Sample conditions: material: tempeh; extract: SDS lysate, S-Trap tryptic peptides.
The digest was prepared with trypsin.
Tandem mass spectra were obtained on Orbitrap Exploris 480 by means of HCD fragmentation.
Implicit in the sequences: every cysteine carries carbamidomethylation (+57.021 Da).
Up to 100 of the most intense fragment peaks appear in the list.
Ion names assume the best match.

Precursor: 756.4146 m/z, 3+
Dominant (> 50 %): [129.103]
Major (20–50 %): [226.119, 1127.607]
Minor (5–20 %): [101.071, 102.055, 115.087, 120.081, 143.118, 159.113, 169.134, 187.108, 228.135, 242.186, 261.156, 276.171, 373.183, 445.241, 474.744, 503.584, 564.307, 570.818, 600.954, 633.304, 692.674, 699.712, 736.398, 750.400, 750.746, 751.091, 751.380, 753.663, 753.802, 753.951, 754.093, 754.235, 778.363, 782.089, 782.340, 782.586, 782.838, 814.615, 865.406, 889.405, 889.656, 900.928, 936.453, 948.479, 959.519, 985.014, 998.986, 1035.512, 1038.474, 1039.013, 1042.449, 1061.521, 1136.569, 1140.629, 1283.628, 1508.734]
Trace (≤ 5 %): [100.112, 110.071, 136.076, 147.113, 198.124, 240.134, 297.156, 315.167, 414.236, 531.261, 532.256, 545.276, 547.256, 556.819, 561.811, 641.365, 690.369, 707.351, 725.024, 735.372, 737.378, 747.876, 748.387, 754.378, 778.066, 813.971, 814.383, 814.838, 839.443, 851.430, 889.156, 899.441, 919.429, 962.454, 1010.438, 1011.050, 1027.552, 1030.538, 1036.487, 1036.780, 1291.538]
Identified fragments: 102.055 -> imm(E), 129.103 -> y1-H2O, 143.118 -> a2, 147.113 -> y1, 261.156 -> y2, 414.236 -> b4, 561.811 -> b10-H2O^2+, 564.307 -> y11^2+, 570.818 -> b10^2+, 641.365 -> b6, 699.712 -> y19^3+, 750.400 -> parent-H2O^3+, 750.746 -> parent-NH3^3+, 899.441 -> b8, 959.519 -> y9, 985.014 -> y18^2+, 1027.552 -> b9, 1127.607 -> y11, 1140.629 -> b10
Candidate peptides:
- GLKDNIEEKLPAGEGVVKENK | 0.99
Modified residues: none
Mass error: +2.2 ppm
Cleavages seen: 10 of 20
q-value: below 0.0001
Observed mass: 2266.222 Da
Looks chimeric with: KFPPQQQQTQPGKEHAMNPVPQFTSPDYKPSNK/5 at m/z 756.78, with 276.171 -> b2, 445.241 -> y4, 736.398 -> y6, 851.430 -> y7, 948.479 -> y8, 1035.512 -> y9, 1283.628 -> y11, 1508.734 -> y13